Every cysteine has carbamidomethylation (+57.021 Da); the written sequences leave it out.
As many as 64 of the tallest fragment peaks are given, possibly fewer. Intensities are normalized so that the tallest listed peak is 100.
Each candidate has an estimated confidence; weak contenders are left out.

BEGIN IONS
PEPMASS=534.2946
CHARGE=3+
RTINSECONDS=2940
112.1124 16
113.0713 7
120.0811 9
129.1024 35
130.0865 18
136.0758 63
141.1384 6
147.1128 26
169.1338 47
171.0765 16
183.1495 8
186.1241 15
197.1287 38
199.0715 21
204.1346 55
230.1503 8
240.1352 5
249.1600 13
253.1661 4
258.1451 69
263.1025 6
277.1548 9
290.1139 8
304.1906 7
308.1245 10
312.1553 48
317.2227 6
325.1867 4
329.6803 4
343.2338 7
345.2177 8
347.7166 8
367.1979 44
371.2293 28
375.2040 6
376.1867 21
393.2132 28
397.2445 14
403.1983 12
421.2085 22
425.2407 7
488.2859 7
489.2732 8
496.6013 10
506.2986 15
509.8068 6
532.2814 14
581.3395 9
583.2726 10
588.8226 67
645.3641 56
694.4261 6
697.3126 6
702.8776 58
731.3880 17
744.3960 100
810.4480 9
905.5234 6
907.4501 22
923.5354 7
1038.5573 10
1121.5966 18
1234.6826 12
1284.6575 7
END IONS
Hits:
1. [Delta:H(2)C(2)]-LGDILRPLNSEYGK [moderate, 75%]
Identified fragments: 112.1124 (a1), 129.1024 (y1-H2O), 130.0865 (y1-NH3), 136.0758 (imm(Y)), 147.1128 (y1), 169.1338 (a2), 186.1241 (y2-H2O), 197.1287 (b2), 204.1346 (y2), 312.1553 (b3), 325.1867 (int. PLN), 347.7166 (b6²⁺), 367.1979 (y3), 397.2445 (a4), 425.2407 (b4), 509.8068 (b9²⁺), 532.2814 (y9²⁺), 583.2726 (y5), 588.8226 (y10²⁺), 645.3641 (y11²⁺), 694.4261 (b6), 697.3126 (y6), 702.8776 (y12²⁺), 731.3880 (y13²⁺), 907.4501 (y8), 1234.6826 (b11)

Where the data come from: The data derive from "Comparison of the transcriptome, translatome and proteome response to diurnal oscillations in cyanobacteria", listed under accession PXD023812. The sample analysed here came from Synechocystis sp. PCC 6803 substr. GT-I. The sample: strain: PCC 6803 substrain GT-I; material: cells; medium: BG-11; setting: turbidostat photobioreactor, artificial day-night light regime, 7% CO2. The digesting enzyme was trypsin. Instrument: Q Exactive HF, HCD.